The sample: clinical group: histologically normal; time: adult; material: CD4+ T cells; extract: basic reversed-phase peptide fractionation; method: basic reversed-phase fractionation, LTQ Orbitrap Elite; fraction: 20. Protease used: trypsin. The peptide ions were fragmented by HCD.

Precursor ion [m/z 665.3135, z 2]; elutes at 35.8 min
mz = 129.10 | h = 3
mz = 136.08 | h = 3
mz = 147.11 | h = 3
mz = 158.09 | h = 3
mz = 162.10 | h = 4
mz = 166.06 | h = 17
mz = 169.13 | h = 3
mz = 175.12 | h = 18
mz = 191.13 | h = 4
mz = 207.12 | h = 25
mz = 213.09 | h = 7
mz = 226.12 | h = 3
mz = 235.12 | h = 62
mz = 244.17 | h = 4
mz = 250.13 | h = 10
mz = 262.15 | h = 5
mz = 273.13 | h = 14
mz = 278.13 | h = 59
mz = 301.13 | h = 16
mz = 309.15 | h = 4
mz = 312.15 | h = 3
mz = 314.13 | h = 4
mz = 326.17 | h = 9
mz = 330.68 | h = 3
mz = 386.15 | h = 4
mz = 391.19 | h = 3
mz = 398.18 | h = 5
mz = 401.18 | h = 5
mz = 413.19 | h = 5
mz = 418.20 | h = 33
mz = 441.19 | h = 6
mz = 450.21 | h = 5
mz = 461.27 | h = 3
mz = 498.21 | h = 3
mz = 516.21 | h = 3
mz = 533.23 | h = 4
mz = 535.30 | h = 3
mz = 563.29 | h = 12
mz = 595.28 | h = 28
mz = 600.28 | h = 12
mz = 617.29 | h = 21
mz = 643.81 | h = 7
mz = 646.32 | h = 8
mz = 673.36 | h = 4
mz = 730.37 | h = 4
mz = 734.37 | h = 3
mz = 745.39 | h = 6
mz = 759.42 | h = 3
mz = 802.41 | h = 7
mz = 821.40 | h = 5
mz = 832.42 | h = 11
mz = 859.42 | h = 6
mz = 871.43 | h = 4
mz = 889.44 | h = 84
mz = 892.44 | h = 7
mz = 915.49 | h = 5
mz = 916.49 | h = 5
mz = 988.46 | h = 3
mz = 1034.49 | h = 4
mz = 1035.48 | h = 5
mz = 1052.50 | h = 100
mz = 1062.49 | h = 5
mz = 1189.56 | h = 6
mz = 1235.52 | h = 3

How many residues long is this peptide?
Number of residues: 11.

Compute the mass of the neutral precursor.
It is 1328.612 Da, since (m/z − 1.00728) × 2 gives that value.

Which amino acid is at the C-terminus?
Arginine, i.e. R.

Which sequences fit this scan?
[Carbamyl]-PHYGSVLDNER
Conf.: confident, 99%
Could also be: none in contention

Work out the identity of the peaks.
  1052.50 y9
  889.44 y8
  278.13 b2
  418.20 y3
  595.28 y10 2+
  175.12 y1
  301.13 int HY
  273.13 int HY-CO
  832.42 y7
  250.13 a2
  646.32 y5
  1189.56 y10
  441.19 b3
  745.39 y6
  413.19 a3
  401.18 y3-NH3
  1035.48 y9-NH3
  871.43 y8-H2O
  533.23 y4
  1034.49 y9-H2O
  136.08 immonium Y
  158.09 y1-NH3
  498.21 b4
  516.21 y4-NH3

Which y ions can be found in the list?
y1, y3, y4, y5, y6, y7, y8, y9 and y10.